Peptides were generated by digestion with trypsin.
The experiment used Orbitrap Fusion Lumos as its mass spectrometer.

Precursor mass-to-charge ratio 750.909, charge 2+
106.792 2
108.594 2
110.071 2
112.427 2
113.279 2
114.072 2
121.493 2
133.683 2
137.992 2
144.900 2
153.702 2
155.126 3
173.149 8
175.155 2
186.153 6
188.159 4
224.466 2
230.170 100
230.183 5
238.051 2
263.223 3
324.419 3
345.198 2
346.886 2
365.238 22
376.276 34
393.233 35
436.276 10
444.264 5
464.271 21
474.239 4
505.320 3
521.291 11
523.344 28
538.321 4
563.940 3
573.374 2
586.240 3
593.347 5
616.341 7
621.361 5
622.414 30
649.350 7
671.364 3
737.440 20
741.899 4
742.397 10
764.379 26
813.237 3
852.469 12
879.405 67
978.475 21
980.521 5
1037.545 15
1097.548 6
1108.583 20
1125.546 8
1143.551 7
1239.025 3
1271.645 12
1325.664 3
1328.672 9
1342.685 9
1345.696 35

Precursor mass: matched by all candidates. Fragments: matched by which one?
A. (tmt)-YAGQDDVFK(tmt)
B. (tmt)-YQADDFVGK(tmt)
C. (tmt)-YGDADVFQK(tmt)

A.

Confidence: 0.99
Peak assignments:
m/z 376.28: y1
m/z 523.34: y2
m/z 622.41: y3
m/z 737.44: y4
m/z 852.47: y5
m/z 980.52: y6
m/z 1037.55: y7
m/z 1108.58: y8
m/z 393.23: b1
m/z 464.27: b2
m/z 521.29: b3
m/z 649.35: b4
m/z 764.38: b5
m/z 879.41: b6
m/z 978.48: b7
m/z 1125.55: b8
m/z 365.24: a1
m/z 436.28: a2
m/z 1097.55: a8
m/z 741.90: parent-H2O 2+
m/z 742.40: parent-NH3 2+
m/z 230.17: intact tag